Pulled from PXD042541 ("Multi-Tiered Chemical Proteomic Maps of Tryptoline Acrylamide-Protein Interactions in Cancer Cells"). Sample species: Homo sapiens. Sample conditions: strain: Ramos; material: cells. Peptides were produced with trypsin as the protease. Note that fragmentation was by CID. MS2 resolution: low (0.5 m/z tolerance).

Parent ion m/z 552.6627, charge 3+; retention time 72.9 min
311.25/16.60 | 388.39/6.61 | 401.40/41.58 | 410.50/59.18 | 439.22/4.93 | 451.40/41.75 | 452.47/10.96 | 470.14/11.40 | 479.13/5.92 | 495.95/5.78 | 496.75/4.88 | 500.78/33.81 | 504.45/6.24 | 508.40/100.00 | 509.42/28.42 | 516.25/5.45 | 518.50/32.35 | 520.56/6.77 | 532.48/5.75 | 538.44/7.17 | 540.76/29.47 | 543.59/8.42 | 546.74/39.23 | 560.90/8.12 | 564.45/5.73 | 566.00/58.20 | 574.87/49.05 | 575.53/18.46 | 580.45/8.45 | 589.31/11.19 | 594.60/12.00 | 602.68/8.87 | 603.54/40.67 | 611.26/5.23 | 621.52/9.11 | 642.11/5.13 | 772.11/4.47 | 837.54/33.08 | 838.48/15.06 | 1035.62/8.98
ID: SDTLGHILPTLGK(tmtpro) (65%) / none of these (35%)
Observed mass: 1654.966 Da
Assignments:
508.40: y2
410.50: y5 2+ or b8-H2O 2+
566.00: b11-H2O 2+
574.87: b11 2+
451.40: y1
603.54: b12 2+
546.74: precursor-H2O 3+
837.54: b8
518.50: b10 2+
509.42: y2 isotope
311.25: y3 2+
838.48: b8 isotope
594.60: b12-H2O 2+
452.47: y1 isotope
621.52: y3
1035.62: b10
611.26: b6